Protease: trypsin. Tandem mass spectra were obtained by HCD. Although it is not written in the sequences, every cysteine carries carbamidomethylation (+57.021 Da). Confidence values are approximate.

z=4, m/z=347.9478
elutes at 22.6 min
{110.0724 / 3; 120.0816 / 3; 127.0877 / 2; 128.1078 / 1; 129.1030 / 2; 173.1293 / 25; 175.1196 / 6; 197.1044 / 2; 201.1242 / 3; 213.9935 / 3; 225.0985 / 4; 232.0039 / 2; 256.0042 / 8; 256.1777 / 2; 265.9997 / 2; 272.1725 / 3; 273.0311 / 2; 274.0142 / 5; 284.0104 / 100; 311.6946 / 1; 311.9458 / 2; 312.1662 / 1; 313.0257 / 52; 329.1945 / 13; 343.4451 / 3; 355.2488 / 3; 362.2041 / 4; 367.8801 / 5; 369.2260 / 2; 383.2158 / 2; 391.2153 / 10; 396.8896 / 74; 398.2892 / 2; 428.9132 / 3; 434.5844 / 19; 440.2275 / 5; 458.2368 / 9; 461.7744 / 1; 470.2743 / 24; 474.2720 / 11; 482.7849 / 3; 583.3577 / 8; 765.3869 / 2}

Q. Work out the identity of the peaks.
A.
396.8896,y9^3
173.1293,a2
434.5844,y10^3
474.2720,y7-NH3^2
175.1196,y1
367.8801,y8^3
482.7849,y7^2
201.1242,b2
110.0724,imm. H
343.4451,parent-H2O^4
272.1725,y2
369.2260,y3
311.6946,y5^2

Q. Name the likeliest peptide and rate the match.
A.
1. SLSHWRPRPPR (0.99)

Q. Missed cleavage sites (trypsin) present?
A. It has none.

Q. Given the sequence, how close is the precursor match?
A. Error in ppm: +2.6 (calculated m/z 347.9469).

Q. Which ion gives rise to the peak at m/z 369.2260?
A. That's y3 at m/z 369.2260, in other words the last 3 residues (PPR), charge 1+.

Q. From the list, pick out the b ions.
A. b2.